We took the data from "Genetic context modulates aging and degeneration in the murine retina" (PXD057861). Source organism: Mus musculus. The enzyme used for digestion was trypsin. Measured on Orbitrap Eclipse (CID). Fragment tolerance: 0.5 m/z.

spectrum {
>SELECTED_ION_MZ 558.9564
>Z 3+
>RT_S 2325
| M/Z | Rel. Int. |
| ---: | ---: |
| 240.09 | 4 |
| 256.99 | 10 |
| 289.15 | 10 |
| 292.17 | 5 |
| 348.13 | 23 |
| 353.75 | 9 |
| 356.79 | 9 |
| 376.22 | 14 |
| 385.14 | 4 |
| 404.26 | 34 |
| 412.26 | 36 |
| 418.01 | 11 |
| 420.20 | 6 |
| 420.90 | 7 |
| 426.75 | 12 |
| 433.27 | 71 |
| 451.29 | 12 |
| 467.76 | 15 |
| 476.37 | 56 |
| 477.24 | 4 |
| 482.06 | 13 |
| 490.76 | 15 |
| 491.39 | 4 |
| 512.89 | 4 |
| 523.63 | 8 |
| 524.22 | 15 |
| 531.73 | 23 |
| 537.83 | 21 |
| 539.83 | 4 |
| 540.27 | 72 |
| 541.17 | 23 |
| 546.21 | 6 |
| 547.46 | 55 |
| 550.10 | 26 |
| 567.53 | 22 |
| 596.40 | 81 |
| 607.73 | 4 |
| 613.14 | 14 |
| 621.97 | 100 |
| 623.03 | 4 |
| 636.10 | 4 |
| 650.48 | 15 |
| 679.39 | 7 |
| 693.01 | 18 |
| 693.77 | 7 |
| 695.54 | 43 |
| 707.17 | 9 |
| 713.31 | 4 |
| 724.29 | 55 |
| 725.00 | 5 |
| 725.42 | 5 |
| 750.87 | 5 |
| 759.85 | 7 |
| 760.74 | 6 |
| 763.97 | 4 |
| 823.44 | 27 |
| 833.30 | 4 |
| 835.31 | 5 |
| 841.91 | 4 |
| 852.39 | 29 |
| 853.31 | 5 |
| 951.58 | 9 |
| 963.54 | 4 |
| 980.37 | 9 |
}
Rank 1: (+304.21)-VYQQQQYGSGGR (99%)
Error: +1.6 ppm | Share of listed intensity explained: 61% | Bond coverage: 10 of 11 | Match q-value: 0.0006 | Protein's organism: Mus musculus | Neutral mass: 1673.847 Da | Specificity: one end was not made by the enzyme
Fragment ions: y3 +GGR = 289.15 | y4 +S = 376.22 | y5 +G = 433.27 | y6 +Y = 596.40 | y7 +Q = 724.29 | y8 +Q = 852.39 | y8 2+ = 426.75 | y9 +Q = 980.37 | y9 2+ = 490.76 | b1 +(+304.21)-V = 404.26 | b2 +Y = 567.53 | b3 +Q = 695.54 | b4 +Q = 823.44 | b5 +Q = 951.58 | b5 2+ = 476.37 | b6 2+ +Q = 540.27 | b7 2+ +Y = 621.97 | b8 2+ +G = 650.48 | b11 2+ +SGG = 750.87 | y7-H2O 2+ = 353.75 | b7-H2O 2+ = 613.14 | y8 isotope = 853.31